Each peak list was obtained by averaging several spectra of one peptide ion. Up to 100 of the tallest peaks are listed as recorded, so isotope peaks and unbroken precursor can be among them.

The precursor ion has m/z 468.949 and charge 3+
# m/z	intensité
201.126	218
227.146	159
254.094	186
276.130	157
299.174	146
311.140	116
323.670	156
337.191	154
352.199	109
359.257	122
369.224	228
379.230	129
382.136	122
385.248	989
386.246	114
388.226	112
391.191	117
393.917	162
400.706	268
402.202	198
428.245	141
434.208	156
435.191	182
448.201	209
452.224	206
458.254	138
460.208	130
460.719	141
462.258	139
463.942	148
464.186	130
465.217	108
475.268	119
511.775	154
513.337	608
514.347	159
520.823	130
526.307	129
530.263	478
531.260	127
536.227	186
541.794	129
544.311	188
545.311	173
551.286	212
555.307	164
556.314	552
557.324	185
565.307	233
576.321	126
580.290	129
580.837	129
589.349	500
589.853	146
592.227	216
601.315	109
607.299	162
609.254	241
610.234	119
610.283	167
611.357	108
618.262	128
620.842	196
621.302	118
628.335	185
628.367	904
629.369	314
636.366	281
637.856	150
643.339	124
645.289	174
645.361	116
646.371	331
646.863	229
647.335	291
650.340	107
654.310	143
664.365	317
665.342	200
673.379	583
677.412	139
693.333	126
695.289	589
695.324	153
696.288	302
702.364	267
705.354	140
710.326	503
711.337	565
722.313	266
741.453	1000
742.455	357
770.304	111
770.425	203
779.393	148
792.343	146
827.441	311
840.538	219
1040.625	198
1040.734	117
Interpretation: LNHSLVLDKPIR
Match confidence: firm, 99%
Other contenders: none close
Elemental formula: C63H109N19O17 | Monoisotopic mass: 1403.8249 Da | Explained intensity: 37%
Peak assignments: 337.191 -> a3; 385.248 -> y3; 386.246 -> y3 M+1; 434.208 -> b4-H2O; 435.191 -> b4-NH3; 452.224 -> b4; 513.337 -> y4; 514.347 -> y4 M+1; 520.823 -> y9 2+; 565.307 -> b5; 580.837 -> y10-NH3 2+; 589.349 -> y10 2+; 589.853 -> y10 2+ M+1; 611.357 -> y5-NH3; 628.367 -> y5; 629.369 -> y5 M+1; 636.366 -> a6; 637.856 -> y11-NH3 2+; 646.371 -> y11 2+; 646.863 -> y11 2+ M+1; 647.335 -> b6-NH3; 664.365 -> b6; 741.453 -> y6; 742.455 -> y6 M+1; 840.538 -> y7; 1040.625 -> y9

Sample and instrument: The sample under study is from Zea mays. Precursor fragmentation: CID.